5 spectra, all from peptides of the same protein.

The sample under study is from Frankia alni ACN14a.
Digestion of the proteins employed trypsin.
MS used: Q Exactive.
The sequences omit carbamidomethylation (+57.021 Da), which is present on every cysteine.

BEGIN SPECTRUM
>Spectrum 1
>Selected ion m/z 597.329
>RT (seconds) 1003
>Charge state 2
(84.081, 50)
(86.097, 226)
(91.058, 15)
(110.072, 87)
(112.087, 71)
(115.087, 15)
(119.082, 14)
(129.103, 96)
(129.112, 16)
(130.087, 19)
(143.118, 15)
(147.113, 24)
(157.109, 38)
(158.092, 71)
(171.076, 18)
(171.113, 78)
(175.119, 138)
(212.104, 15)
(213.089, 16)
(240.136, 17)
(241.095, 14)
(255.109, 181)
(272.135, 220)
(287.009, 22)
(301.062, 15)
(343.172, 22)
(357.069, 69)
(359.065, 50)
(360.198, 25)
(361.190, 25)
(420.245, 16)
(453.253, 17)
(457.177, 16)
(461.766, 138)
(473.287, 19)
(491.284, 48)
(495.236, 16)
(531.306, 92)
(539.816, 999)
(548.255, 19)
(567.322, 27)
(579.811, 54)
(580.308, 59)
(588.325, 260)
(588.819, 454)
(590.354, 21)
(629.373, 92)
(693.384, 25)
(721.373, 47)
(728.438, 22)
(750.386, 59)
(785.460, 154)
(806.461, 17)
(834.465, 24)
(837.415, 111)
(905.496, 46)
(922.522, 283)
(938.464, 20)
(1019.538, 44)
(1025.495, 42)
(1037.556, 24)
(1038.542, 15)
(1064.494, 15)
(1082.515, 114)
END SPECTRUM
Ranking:
1) DRHGVGVLAGGR (0.99)
Interpreted peaks:
175.119,y1
360.198,y4
473.287,y5
629.373,y7
728.438,y8
785.460,y9
922.522,y10
461.766,y10^2
539.816,y11^2
272.135,b2
721.373,b7
361.190,b7^2
834.465,b8
905.496,b9
453.253,b9^2
1019.538,b11
157.109,y1-H2O
158.092,y1-NH3
343.172,y4-NH3
531.306,y11-NH3^2
255.109,b2-NH3
548.255,b5-NH3
693.384,a7
806.461,a8
588.325,parent-H2O^2
588.819,parent-NH3^2
86.097,immonium L/I
110.072,immonium H
112.087,immonium R-NH3
129.112,immonium R

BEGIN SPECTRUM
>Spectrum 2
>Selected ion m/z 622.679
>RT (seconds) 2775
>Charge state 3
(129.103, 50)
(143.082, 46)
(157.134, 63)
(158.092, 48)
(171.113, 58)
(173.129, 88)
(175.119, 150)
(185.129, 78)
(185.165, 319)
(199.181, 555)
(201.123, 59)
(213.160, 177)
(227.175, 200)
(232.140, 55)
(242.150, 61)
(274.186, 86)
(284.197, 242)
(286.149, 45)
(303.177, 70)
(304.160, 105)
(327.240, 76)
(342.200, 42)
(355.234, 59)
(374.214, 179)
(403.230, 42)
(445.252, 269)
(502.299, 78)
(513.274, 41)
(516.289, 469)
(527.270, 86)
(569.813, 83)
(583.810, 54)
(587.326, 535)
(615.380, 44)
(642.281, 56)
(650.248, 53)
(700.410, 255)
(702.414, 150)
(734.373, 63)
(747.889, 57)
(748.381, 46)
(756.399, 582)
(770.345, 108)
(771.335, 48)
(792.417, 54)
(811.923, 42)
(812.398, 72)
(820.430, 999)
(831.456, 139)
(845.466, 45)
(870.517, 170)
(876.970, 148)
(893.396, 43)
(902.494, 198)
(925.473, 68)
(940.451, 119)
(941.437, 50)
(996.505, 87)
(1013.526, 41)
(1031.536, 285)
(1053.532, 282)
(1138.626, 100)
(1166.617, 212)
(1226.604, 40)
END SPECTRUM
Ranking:
1) LLGAPGRDTDGILAAAAAGR (0.99)
Interpreted peaks:
175.119,y1
232.140,y2
303.177,y3
374.214,y4
445.252,y5
516.289,y6
587.326,y7
700.410,y8
870.517,y10
756.399,y16^2
820.430,y18^2
876.970,y19^2
227.175,b2
284.197,b3
355.234,b4
996.505,b10
1053.532,b11
527.270,b11^2
1166.617,b12
583.810,b12^2
158.092,y1-NH3
286.149,y3-NH3
747.889,y16-NH3^2
811.923,y18-NH3^2
199.181,a2
327.240,a4
1138.626,a12
143.082,internal AA
157.134,internal LA-CO
171.113,internal LG
185.129,internal LA
242.150,internal LGA
642.281,internal PGRDTD
Likely co-fragmented peptide: VLEAESLVEVR (2+, m/z 622.35): b2 213.160, y2 274.186, b3 342.200, y3 403.230, y4 502.299, y5 615.380, y6 702.414, y7 831.456, y8 902.494, y9 1031.536

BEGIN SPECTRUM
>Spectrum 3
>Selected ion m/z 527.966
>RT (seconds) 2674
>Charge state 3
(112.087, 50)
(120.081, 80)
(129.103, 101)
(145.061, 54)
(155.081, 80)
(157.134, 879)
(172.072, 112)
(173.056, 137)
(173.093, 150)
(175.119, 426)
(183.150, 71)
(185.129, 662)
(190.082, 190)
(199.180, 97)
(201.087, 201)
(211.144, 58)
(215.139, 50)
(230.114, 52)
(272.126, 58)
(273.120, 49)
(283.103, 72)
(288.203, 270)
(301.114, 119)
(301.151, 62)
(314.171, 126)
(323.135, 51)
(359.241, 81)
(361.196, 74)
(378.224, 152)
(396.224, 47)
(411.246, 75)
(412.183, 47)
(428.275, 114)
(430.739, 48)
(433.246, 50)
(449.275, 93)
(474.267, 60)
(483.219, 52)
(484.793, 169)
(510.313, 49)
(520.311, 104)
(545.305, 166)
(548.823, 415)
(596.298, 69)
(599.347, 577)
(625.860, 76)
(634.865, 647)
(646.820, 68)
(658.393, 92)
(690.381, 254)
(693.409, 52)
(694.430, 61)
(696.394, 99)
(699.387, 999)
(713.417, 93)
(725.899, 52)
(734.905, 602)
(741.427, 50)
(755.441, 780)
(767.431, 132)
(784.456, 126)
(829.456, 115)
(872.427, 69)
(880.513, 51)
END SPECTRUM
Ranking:
1) LAEATGAALAWVPRR (0.99)
Interpreted peaks:
175.119,y1
428.275,y3
713.417,y5
784.456,y6
449.275,y7^2
484.793,y8^2
520.311,y9^2
548.823,y10^2
599.347,y11^2
634.865,y12^2
699.387,y13^2
734.905,y14^2
185.129,b2
314.171,b3
411.246,y3-NH3
510.313,y4-NH3
696.394,y5-NH3
767.431,y6-NH3
880.513,y7-NH3
625.860,y12-H2O^2
690.381,y13-H2O^2
725.899,y14-H2O^2
157.134,a2
155.081,internal AT-H2O
173.093,internal AT
201.087,internal AE
230.114,internal ATG
272.126,internal AEA
301.151,internal ATGA
112.087,immonium R-NH3

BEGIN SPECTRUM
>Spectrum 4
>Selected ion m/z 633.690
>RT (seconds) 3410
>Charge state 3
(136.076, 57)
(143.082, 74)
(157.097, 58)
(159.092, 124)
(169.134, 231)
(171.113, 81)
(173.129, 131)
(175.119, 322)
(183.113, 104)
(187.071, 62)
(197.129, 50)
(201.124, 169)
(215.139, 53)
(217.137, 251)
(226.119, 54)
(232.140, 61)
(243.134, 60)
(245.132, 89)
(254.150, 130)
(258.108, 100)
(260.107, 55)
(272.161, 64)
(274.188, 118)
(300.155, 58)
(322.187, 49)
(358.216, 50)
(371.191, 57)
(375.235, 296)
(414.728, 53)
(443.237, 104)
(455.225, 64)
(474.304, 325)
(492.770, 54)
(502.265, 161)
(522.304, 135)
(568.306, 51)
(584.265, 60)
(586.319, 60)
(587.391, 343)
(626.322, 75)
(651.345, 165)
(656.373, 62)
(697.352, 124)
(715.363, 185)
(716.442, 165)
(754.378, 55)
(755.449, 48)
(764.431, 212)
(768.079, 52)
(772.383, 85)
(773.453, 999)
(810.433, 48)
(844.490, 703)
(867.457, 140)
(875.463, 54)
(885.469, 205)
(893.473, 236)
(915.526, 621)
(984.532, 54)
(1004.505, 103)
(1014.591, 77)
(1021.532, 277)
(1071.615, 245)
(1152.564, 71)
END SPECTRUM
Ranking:
1) LSAATAAEIGVAAGELVTVR (0.99)
Interpreted peaks:
175.119,y1
274.188,y2
375.235,y3
474.304,y4
587.391,y5
773.453,y7
844.490,y8
915.526,y9
1014.591,y10
1071.615,y11
201.124,b2
272.161,b3
586.319,b7
715.363,b8
885.469,b10
984.532,b11
755.449,y7-H2O
183.113,b2-H2O
254.150,b3-H2O
568.306,b7-H2O
697.352,b8-H2O
810.433,b9-H2O
867.457,b10-H2O
173.129,a2
143.082,internal AA
157.097,internal GV
171.113,internal IG
187.071,internal GE
215.139,internal EI-CO
243.134,internal EI
258.108,internal AGE
300.155,internal EIG
371.191,internal AEIG
Likely co-fragmented peptide: IMQELESLFR (2+, m/z 633.33): b2 245.132, y2 322.187, y4 522.304, y5 651.345, y6 764.431, y7 893.473, y8 1021.532

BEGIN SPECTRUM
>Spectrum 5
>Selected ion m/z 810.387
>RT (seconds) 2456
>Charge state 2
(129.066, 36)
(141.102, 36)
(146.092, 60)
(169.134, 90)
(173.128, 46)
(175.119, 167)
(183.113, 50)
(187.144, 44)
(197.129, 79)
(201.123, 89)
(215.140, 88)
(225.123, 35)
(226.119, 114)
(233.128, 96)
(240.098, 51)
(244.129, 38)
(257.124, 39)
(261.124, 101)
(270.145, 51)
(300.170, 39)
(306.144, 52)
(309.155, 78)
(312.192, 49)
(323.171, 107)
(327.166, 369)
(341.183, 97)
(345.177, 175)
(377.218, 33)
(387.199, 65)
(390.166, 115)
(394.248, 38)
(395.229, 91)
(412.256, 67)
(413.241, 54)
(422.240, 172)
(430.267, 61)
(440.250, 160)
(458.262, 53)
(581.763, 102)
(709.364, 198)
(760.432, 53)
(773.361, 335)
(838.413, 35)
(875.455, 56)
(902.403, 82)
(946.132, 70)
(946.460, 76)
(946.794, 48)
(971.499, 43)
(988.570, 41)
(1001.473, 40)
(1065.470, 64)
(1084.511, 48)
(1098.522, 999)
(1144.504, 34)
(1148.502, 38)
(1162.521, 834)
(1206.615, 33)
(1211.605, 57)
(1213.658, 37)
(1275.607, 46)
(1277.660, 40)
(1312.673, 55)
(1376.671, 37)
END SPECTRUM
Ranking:
1) GSVTLPYEPAAM[Oxidation]PDR (0.99)
Interpreted peaks:
175.119,y1
387.199,y3
773.361,y7
902.403,y8
1065.470,y9
1162.521,y10
581.763,y10^2
1275.607,y11
244.129,b3
345.177,b4
458.262,b5
709.364,y7-CH4SO
1001.473,y9-CH4SO
1098.522,y10-CH4SO
1144.504,y10-H2O
1211.605,y11-CH4SO
226.119,b3-H2O
327.166,b4-H2O
440.250,b5-H2O
430.267,a5
312.192,internal TLP
390.166,internal PYE

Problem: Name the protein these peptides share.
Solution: NADH-quinone oxidoreductase (nuoG, Q0RRW2).

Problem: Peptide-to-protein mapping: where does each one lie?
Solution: DRHGVGVLAGGR (325-336), LAEATGAALAWVPRR (503-517), LLGAPGRDTDGILAAAAAGR (556-575), LSAATAAEIGVAAGELVTVR (746-765), GSVTLPYEPAAMPDR (769-783).

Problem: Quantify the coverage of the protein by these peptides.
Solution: 82 of its 906 residues (9%).